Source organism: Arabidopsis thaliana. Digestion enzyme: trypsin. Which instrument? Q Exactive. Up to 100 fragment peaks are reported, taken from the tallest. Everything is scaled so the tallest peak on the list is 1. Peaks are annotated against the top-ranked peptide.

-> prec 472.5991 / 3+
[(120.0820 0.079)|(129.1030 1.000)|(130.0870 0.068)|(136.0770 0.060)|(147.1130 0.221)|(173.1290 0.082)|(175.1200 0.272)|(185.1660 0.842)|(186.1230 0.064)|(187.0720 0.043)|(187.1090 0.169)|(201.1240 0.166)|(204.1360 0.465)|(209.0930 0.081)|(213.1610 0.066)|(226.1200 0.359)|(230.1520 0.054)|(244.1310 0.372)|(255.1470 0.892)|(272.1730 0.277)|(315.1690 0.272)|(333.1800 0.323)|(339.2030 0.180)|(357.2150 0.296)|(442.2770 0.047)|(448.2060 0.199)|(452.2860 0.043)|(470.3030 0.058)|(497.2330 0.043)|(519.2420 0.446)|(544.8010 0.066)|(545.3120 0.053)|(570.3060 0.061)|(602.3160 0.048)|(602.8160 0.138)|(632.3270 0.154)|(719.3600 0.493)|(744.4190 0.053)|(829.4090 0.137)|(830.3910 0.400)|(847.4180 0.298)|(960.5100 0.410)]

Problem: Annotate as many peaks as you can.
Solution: 129.10 -> y(1)-H2O, 130.09 -> y(1)-NH3, 147.11 -> y(1), 173.13 -> internal SL-CO, 185.17 -> a(2), 186.12 -> y(2)-H2O, 187.07 -> internal AD, 187.11 -> y(2)-NH3, 201.12 -> internal SL, 204.14 -> y(2), 213.16 -> b(2), 244.13 -> internal DK, 315.17 -> y(3)-H2O, 333.18 -> y(3), 357.22 -> internal IDK, 448.21 -> y(4), 519.24 -> y(5), 544.80 -> y(10)²⁺, 602.32 -> y(11)²⁺, 632.33 -> y(6), 719.36 -> y(7), 829.41 -> y(8)-H2O, 830.39 -> y(8)-NH3, 847.42 -> y(8), 960.51 -> y(9)

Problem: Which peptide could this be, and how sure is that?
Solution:
* VIDKIQSLADEGK: 0.99

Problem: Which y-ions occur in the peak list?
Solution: y1, y2, y3, y4, y5, y6, y7, y8, y9, y10 and y11.

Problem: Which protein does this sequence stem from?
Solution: Methylenetetrahydrofolate reductase (NADH) 2 (MTHFR2, O80585), residues 3 to 15 (shared; other genes: 3).